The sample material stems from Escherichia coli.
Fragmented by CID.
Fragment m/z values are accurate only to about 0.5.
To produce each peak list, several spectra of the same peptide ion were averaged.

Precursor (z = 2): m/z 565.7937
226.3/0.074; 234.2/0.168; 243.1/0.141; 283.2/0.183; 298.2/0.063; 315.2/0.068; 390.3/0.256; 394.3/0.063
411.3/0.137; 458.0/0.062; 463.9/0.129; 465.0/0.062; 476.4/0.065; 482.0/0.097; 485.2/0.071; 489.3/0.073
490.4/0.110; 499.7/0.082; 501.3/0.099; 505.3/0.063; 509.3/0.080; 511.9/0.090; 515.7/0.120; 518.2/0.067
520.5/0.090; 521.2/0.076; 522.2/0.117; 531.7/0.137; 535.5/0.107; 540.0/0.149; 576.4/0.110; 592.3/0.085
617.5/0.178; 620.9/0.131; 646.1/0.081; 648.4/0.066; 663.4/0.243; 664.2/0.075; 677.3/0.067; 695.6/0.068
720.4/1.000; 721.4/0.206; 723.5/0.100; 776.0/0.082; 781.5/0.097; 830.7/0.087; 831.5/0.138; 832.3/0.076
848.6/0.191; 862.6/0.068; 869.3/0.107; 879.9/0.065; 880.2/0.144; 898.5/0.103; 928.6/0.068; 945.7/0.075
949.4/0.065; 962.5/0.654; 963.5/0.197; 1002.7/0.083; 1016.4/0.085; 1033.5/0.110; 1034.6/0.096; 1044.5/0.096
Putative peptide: PANQGSSVGVSK, 0.99
Modifications: none | Elemental formula: C46H79N15O18 | Cleavages seen: 9 of 11 | Organism: Escherichia coli
Ions assigned:
226.3/0.074 = none; 234.2/0.168 = y2; 243.1/0.141 = none; 283.2/0.183 = b3; 298.2/0.063 = none; 315.2/0.068 = y3-H2O; 390.3/0.256 = y4; 394.3/0.063 = b4-NH3
411.3/0.137 = b4; 458.0/0.062 = none; 463.9/0.129 = none; 465.0/0.062 = none; 476.4/0.065 = none; 482.0/0.097 = y10++; 485.2/0.071 = none; 489.3/0.073 = y5
490.4/0.110 = none; 499.7/0.082 = none; 501.3/0.099 = none; 505.3/0.063 = none; 509.3/0.080 = none; 511.9/0.090 = none; 515.7/0.120 = none; 518.2/0.067 = none
520.5/0.090 = none; 521.2/0.076 = none; 522.2/0.117 = none; 531.7/0.137 = none; 535.5/0.107 = none; 540.0/0.149 = none; 576.4/0.110 = y6; 592.3/0.085 = none
617.5/0.178 = none; 620.9/0.131 = none; 646.1/0.081 = none; 648.4/0.066 = none; 663.4/0.243 = y7; 664.2/0.075 = none; 677.3/0.067 = none; 695.6/0.068 = none
720.4/1.000 = y8; 721.4/0.206 = y8 isotope; 723.5/0.100 = none; 776.0/0.082 = none; 781.5/0.097 = none; 830.7/0.087 = none; 831.5/0.138 = y9-NH3; 832.3/0.076 = none
848.6/0.191 = y9; 862.6/0.068 = none; 869.3/0.107 = none; 879.9/0.065 = none; 880.2/0.144 = none; 898.5/0.103 = none; 928.6/0.068 = none; 945.7/0.075 = none
949.4/0.065 = none; 962.5/0.654 = y10; 963.5/0.197 = y10 isotope; 1002.7/0.083 = none; 1016.4/0.085 = none; 1033.5/0.110 = y11; 1034.6/0.096 = none; 1044.5/0.096 = none